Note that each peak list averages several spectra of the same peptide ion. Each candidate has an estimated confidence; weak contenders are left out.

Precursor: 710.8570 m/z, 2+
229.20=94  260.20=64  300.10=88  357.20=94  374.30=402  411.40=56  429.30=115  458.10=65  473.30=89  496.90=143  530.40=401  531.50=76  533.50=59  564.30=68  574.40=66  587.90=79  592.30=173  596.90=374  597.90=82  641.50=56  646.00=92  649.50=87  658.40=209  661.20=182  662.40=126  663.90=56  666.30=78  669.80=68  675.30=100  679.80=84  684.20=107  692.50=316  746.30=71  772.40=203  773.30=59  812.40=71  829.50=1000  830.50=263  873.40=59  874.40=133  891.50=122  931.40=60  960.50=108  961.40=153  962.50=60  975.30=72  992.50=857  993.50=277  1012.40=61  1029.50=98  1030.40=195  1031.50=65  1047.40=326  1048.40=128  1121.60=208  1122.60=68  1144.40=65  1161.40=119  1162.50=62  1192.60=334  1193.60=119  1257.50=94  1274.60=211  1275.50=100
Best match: VEAEYGNQGVNIK
Match confidence: near certain
Modified residues: none
Elemental formula: C61H97N17O22
Matched intensity: 80%
Backbone bonds with an ion: 11 of 12
Protein: Cytosolic neutral trehalase (ntp1, O42893)
Organism: Schizosaccharomyces pombe
Stretches of unproven order: V1-E2
Peak assignments:
229.20=94[b2]  260.20=64[y2]  300.10=88[b3]  357.20=94[y3-NH3]  374.30=402[y3]  411.40=56[unknown]  429.30=115[b4]  458.10=65[unknown]  473.30=89[y4]  496.90=143[y9^2]  530.40=401[y5]  531.50=76[y5 M+1]  533.50=59[unknown]  564.30=68[a5]  574.40=66[b5-H2O]  587.90=79[y11-H2O^2]  592.30=173[b5]  596.90=374[y11^2]  597.90=82[unknown]  641.50=56[y6-NH3]  646.00=92[unknown]  649.50=87[unknown]  658.40=209[y6]  661.20=182[unknown]  662.40=126[unknown]  663.90=56[unknown]  666.30=78[unknown]  669.80=68[unknown]  675.30=100[unknown]  679.80=84[unknown]  684.20=107[unknown]  692.50=316[unknown]  746.30=71[b7-NH3]  772.40=203[y7]  773.30=59[y7 M+1]  812.40=71[y8-NH3]  829.50=1000[y8]  830.50=263[y8 M+1]  873.40=59[b8-H2O]  874.40=133[b8-NH3]  891.50=122[b8]  931.40=60[b9-NH3]  960.50=108[unknown]  961.40=153[unknown]  962.50=60[unknown]  975.30=72[unknown]  992.50=857[y9]  993.50=277[y9 M+1]  1012.40=61[unknown]  1029.50=98[b10-H2O]  1030.40=195[b10-NH3]  1031.50=65[b10-NH3 M+1]  1047.40=326[b10]  1048.40=128[b10 M+1]  1121.60=208[y10]  1122.60=68[y10 M+1]  1144.40=65[b11-NH3]  1161.40=119[b11]  1162.50=62[b11 M+1]  1192.60=334[y11]  1193.60=119[y11 M+1]  1257.50=94[b12-NH3]  1274.60=211[b12]  1275.50=100[b12 M+1]

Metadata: Sample organism: Schizosaccharomyces pombe. Fragmentation | CID. Low-resolution MS/MS; allow 0.5 m/z on fragment masses.